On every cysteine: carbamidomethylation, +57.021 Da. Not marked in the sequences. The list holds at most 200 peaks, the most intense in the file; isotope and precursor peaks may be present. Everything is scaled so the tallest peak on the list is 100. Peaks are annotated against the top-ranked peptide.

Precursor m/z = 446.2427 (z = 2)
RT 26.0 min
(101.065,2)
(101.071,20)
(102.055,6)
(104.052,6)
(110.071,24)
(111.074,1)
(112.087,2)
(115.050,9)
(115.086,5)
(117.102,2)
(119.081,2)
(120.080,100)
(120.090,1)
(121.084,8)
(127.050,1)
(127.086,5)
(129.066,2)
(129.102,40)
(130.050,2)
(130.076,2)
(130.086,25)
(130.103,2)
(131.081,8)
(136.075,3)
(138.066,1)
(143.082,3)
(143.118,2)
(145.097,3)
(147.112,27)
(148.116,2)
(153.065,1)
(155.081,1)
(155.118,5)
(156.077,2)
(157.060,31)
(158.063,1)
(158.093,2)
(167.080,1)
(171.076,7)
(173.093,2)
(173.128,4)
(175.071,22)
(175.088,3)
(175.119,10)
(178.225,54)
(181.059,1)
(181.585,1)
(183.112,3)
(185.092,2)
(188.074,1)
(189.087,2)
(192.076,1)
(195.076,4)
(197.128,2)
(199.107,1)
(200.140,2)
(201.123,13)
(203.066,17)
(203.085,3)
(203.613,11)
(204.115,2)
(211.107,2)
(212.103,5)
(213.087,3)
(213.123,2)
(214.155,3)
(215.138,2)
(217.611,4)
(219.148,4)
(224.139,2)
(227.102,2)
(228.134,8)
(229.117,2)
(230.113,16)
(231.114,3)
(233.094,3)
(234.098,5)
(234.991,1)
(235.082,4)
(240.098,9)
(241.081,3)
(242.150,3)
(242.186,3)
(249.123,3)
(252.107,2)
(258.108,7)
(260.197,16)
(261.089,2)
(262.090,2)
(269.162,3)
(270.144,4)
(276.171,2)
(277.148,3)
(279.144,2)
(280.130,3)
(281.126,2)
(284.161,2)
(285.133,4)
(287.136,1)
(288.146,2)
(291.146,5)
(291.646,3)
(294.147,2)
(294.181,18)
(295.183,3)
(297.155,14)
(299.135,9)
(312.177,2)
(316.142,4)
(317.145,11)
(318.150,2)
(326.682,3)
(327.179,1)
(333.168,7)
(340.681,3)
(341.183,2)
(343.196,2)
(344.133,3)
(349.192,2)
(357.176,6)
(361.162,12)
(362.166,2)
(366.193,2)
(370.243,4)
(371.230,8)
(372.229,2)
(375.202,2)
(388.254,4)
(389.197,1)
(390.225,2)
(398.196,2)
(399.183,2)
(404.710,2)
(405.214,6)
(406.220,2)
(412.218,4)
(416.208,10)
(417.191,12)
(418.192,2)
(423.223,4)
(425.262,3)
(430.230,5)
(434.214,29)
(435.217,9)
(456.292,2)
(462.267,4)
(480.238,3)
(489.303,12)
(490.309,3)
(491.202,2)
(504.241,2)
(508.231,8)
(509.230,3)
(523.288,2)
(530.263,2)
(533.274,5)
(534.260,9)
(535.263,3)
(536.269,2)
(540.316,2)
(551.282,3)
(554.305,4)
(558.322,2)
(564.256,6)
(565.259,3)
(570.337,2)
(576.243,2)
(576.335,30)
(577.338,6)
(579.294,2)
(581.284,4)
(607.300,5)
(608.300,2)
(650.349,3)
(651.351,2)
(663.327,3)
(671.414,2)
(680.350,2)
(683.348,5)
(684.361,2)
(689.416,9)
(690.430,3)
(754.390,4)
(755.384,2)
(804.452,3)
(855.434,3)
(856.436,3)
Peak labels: 147.112 is y(1), 260.197 is y(2), 388.254 is y(3), 489.303 is y(4), 576.335 is y(5), 689.416 is y(6), 804.452 is y(7), 203.066 is b(2), 129.102 is y(1)-H2O, 130.086 is y(1)-NH3, 242.186 is y(2)-H2O, 370.243 is y(3)-H2O, 371.230 is y(3)-NH3, 558.322 is y(5)-H2O, 671.414 is y(6)-H2O, 175.071 is a(2), 101.071 is immonium Q, 148.116 is y(1)+i, 490.309 is y(4)+i, 577.338 is y(5)+i
Peptide matches:
#1 SDLSTQLK: 99%
Elemental formula: C37H66N10O15 | Precursor mass error: -0.1 ppm | Precursor neutral mass: 890.471 Da | Order taken from the database: none

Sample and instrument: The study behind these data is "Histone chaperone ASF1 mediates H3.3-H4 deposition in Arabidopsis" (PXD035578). The biological source of the sample is Arabidopsis thaliana. Digestion enzyme: trypsin. The fragmentation method was HCD.